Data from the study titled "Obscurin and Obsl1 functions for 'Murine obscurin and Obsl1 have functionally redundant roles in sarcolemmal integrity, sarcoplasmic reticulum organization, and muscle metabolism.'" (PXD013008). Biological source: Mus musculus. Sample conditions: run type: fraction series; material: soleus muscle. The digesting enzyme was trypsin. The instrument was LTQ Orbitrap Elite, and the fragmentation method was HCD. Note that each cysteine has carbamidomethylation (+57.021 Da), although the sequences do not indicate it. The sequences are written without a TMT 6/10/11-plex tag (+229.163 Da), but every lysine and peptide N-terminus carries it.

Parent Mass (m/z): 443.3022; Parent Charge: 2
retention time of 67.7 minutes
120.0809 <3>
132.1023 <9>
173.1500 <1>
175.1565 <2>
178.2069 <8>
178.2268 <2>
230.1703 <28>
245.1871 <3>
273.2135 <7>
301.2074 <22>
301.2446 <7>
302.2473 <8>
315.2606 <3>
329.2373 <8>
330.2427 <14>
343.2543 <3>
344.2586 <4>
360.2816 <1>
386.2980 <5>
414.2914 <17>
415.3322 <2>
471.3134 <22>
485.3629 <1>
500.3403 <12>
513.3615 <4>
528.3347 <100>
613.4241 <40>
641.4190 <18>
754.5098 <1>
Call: AIGGIIL
Probability: 99%
PTMs: only the fixed ones
Calculated mass: 884.5898 Da
Explained intensity: 80%
Bond coverage: 6 of 6
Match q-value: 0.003
Measured neutral mass: 884.590 Da
Termini: one end was not made by the enzyme
Order not fixed by the main ion series: none
Peak identities:
ion	m/z
b4	528.3347
a5	613.4241
cleaved tag	230.1703
b1	301.2074
b3	471.3134
b5	641.4190
b2	414.2914
a4	500.3403
y1	132.1023
a1	273.2135
a2	386.2980
y2	245.1871
b6	754.5098